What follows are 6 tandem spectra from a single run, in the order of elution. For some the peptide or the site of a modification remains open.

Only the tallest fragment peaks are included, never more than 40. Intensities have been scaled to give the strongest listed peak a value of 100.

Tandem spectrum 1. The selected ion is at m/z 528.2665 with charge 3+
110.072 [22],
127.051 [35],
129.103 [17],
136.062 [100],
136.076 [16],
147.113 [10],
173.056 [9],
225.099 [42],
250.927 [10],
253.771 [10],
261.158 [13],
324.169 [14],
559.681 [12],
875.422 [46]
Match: GDVVSHIASDNVQGGK
Confidence: 0.90
Calculated monoisotopic mass: 1581.7747 Da
Peak labels: y1 = 147.11, y3 = 261.16, y9 = 875.42, b2 = 173.06, y1-H2O = 129.10, int VSH = 324.17, H immonium = 110.07

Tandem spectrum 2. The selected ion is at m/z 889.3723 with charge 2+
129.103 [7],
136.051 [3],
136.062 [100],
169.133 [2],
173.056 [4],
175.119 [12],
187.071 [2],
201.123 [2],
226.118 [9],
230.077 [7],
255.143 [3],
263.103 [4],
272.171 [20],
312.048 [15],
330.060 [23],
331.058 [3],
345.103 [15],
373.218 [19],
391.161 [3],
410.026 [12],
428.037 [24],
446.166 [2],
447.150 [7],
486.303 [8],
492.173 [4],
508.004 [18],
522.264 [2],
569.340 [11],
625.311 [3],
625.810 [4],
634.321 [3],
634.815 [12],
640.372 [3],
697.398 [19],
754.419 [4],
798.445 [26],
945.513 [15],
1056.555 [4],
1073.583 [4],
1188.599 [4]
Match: DGGDFDQFTGAT[+79.9663]ITPR
Confidence: 0.98
Calculated monoisotopic mass: 1776.7356 Da
Peak labels: y1 = 175.12, y2 = 272.17, y3 = 373.22, y4 = 486.30, b2 = 173.06, b3 = 230.08, b4 = 345.10, b5 = 492.17, y2-NH3 = 255.14, y5-H3PO4 = 569.34, y6-H3PO4 = 640.37, y7-H3PO4 = 697.40, y8-H3PO4 = 798.45, y9-H3PO4 = 945.51, y10-H3PO4 = 1073.58, y11-H3PO4 = 1188.60, int FDQ = 391.16

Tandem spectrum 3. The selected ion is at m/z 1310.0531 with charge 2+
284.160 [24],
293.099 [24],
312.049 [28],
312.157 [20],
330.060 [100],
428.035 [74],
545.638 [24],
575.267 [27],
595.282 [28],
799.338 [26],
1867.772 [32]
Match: DTISSALGLWQDC[+57.0215]EEDGM[+15.9949]EYQR
Confidence: 0.60
Alternative assignments: anything else - 0.40
Peak labels: y4 = 595.28, y6 = 799.34, b6 = 575.27, b3-H2O = 312.16

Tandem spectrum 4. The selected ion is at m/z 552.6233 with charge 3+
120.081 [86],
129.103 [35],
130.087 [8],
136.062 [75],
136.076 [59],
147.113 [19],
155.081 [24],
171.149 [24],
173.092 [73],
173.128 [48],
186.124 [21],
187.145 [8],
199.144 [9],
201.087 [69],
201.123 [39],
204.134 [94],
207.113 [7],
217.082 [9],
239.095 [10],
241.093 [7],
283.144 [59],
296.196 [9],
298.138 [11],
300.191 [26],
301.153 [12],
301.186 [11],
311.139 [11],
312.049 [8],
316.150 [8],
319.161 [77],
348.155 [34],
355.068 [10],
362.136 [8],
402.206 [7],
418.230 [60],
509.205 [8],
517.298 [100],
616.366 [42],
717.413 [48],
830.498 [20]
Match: AEFYSEVLTVVVDGK
Confidence: 0.99
Calculated monoisotopic mass: 1654.8454 Da | Taxon: Klebsiella pneumoniae
Peak labels: y1 = 147.11, y2 = 204.13, y3 = 319.16, y4 = 418.23, y5 = 517.30, y6 = 616.37, y7 = 717.41, y8 = 830.50, b2 = 201.09, b3 = 348.16, y1-H2O = 129.10, y1-NH3 = 130.09, y2-H2O = 186.12, y3-H2O = 301.15, a2 = 173.09, int VV-CO = 171.15, int TV-CO = 173.13, int VV = 199.14, int TV = 201.12, int SE = 217.08, int FY-CO = 283.14, int SEV-H2O = 298.14, int TVV = 300.19, int FY = 311.14, int SEV = 316.15, F immonium = 120.08, Y immonium = 136.08

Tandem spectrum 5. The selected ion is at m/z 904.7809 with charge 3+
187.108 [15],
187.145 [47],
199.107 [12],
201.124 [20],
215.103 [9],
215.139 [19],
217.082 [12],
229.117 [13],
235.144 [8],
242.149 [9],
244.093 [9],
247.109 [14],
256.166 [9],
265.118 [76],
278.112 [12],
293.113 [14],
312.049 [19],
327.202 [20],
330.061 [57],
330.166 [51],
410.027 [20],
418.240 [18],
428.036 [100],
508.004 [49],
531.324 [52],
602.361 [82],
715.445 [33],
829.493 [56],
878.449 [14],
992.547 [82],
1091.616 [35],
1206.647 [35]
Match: EYFC[+57.0215]GLLHNC[+57.0215]VLDVYNLALATAR
Confidence: 0.90
Calculated monoisotopic mass: 2711.3200 Da
Peak labels: y4 = 418.24, y5 = 531.32, y6 = 602.36, y7 = 715.45, y8 = 829.49, y9 = 992.55, y10 = 1091.62, y11 = 1206.65, b2 = 293.11, a2 = 265.12, int DV-CO = 187.11, int LD-CO = 201.12, int DV = 215.10, int LD = 229.12, int ALA = 256.17, int YN = 278.11

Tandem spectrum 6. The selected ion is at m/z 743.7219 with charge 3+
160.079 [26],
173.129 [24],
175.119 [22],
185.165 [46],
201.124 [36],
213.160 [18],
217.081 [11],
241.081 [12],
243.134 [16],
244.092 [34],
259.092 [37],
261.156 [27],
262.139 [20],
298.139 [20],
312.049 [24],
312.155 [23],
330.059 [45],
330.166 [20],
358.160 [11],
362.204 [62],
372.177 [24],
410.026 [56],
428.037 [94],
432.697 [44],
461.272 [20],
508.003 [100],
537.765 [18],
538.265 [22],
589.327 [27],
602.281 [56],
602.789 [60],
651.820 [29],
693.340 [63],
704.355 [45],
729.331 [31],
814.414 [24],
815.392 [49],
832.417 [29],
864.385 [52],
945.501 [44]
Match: EEVIEELTDLLIQDGAVTNK
Confidence: 0.99
Calculated monoisotopic mass: 2228.1424 Da
Peak labels: y2 = 261.16, y3 = 362.20, y4 = 461.27, y6 = 589.33, y7 = 704.36, y8 = 832.42, y9 = 945.50, b2 = 259.09, b3 = 358.16, b6 = 729.33, y8-NH3 = 815.39, b2-H2O = 241.08, a3 = 330.17, int DGA = 244.09, int IEE = 372.18

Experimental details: The sample was taken from Klebsiella pneumoniae. Phosphoproteomics of bacteria using a phosphopeptide enrichment protocol designed to identify over 1000 phosphopeptides from a single bacterial sample, used to define serine/threonine phosphorylation motifs. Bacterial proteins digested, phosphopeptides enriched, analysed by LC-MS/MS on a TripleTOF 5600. Conditions of this sample: extract: phosphopeptide enrichment. The protease here was trypsin. The experiment used TripleTOF 5600 as its mass spectrometer.